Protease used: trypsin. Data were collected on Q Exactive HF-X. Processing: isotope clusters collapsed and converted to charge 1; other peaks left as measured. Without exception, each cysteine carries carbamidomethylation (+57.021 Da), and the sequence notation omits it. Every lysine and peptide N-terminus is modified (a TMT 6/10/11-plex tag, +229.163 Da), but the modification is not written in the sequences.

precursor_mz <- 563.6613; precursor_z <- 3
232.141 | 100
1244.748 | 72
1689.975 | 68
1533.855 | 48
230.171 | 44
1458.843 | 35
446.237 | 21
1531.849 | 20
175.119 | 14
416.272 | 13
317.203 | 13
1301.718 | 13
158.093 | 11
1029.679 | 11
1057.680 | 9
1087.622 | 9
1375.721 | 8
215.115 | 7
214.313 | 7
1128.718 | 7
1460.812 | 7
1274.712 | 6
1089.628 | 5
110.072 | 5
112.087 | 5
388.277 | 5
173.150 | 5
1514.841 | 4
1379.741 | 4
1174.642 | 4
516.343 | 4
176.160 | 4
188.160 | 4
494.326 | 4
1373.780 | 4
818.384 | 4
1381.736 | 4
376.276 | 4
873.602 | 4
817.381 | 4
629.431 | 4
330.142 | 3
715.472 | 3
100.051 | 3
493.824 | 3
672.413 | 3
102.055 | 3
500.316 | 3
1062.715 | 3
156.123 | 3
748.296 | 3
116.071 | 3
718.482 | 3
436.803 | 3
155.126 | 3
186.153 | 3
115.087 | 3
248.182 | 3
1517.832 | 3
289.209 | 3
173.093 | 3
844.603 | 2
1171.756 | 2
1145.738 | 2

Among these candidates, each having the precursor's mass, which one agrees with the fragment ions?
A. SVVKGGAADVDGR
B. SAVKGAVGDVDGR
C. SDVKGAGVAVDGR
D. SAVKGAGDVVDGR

A - SVVKGGAADVDGR. b and y ions that find a matching peak: 11 for A, 7 for B, 5 for C and 6 for D.

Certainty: near certain, 99%
Interpreted peaks: R-NH3 immonium (112.087) | y1-NH3 (158.093) | y1 (175.119) | y2-NH3 (215.115) | intact tag (230.171) | y2 (232.141) | a1 (289.209) | b1 (317.203) | y3-NH3 (330.142) | a2 (388.277) | b2 (416.272) | b4++ (436.803) | y4 (446.237) | b6++ (493.824) | b6++ isotope (494.326) | y9 (817.381) | a7 (1029.679) | b7 (1057.680) | b8 (1128.718) | y10 (1174.642)